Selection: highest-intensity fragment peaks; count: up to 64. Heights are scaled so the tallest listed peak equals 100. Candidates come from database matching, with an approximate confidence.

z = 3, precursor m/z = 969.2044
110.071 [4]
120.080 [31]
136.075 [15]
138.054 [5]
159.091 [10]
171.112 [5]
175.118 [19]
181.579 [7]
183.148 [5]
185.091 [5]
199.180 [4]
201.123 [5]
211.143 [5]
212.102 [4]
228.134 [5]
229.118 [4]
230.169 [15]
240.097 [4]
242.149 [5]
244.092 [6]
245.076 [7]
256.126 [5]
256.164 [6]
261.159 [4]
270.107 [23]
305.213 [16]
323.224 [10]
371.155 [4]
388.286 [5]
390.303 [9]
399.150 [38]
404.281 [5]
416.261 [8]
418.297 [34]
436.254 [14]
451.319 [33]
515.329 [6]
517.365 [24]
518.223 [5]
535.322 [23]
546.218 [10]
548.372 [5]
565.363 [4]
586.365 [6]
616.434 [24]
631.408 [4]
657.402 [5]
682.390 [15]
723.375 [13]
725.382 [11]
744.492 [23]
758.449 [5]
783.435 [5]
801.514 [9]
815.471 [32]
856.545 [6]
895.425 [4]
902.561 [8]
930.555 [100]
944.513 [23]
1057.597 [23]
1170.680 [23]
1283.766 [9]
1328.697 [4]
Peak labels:
  175.118 y1 +R
  416.261 y3 +LQ
  515.329 y4 +V
  586.365 y5 +A
  657.402 y6 +A
  758.449 y7 +T
  815.471 y8 +G
  944.513 y9 +E
  1057.597 y10 +L
  1170.680 y11 +I
  1283.766 y12 +I
  418.297 b1 +[+304.2071]-I
  517.365 b2 +V
  616.434 b3 +V
  744.492 b4 +Q
  801.514 b5 +G
  930.555 b6 +E
  1328.697 b10
  390.303 a1
  902.561 a6
  171.112 int AV
  228.134 int VQ
  242.149 int LQ
  245.076 int DE
  261.159 int FI
  270.107 int PGD
  399.150 int EPGD
  546.218 int PGDEF
  120.080 F immonium
  305.213 tag ion
Top candidate: [+304.2071]-IVVQGEPGDEFFIILEGTAAVLQR, near certain
Modifications: a TMTpro tag on the N-terminus | Chemical formula: C127[13C]7H214N30[15N]2O39 | Explained intensity: 66% | Bonds covered: 18 of 23 | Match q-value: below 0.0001 | From protein: cAMP-dependent protein kinase type I-alpha regulatory subunit (Prkar1a, Q9DBC7) | Location: 282-305

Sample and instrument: The specimen is from Mus musculus. Sample conditions: material: chondrocytes; extract: total protein (unenriched); fraction: 09. Digested with trypsin. Analysis was carried out on Orbitrap Fusion Lumos.